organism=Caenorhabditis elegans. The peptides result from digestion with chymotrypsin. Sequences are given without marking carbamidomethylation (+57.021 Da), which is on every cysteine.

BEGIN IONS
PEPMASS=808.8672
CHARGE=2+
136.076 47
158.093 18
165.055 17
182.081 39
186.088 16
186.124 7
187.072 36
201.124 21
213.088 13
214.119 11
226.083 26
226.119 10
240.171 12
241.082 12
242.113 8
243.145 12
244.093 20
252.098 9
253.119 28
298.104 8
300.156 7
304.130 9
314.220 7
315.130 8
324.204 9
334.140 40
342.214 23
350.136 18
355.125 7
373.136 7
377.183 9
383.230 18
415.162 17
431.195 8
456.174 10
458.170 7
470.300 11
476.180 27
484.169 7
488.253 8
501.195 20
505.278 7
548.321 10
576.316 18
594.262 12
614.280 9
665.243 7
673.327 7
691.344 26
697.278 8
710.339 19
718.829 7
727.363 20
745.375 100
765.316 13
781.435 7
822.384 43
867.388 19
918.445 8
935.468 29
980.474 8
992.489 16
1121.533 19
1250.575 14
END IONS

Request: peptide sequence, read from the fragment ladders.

Precursor (2+) at m/z 808.8672: neutral mass 1615.720 Da.

Beginning at a proton (1.007), read the b ions from the N-terminus:
b2 243.145: +242.138 = possibly E + L/I, or K + N (order not shown)
b3 342.214: +99.069 = V
b4 505.278: +163.064 = Y
b5 576.316: +71.038 = A
b6 691.344: +115.028 = D
b7 822.384: +131.040 = M
b8 935.468: +113.084 = L/I
b9 992.489: +57.021 = G
b10 1121.533: +129.044 = E
b11 1250.575: +129.042 = E
Last b ion to whole peptide (MH+, less water): 348.14 = an open gap

Result: [242.138 Da]VYADMLGEE[348.14 Da], incomplete where a mass is shown. L = Leu or Ile.

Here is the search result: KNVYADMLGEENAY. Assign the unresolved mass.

KN accounts for the 242.138 gap (calc. 242.138).
NAY accounts for the 348.14 gap (calc. 348.143).
Peptide mass: 1615.719 Da (calculated).

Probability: 0.99
Ion assignments:
136.076 → immonium Y
822.384 → b(7)
182.081 → y(1)
935.468 → b(8)
253.119 → y(2)
691.344 → b(6)
342.214 → b(3)
1121.533 → b(10)
350.136 → y(3)-NH3
576.316 → b(5)
992.489 → b(9)
1250.575 → b(11)
243.145 → b(2)
548.321 → a(5)
226.119 → b(2)-NH3
324.204 → b(3)-H2O
377.183 → int(NVY)
918.445 → b(8)-NH3
431.195 → int(ADML)
315.130 → int(ENA)
488.253 → b(4)-NH3
505.278 → b(4)
355.125 → int(EEN-H2O)
673.327 → b(6)-H2O
300.156 → int(LGE)
373.136 → int(EEN)
314.220 → a(3)
665.243 → y(6)-NH3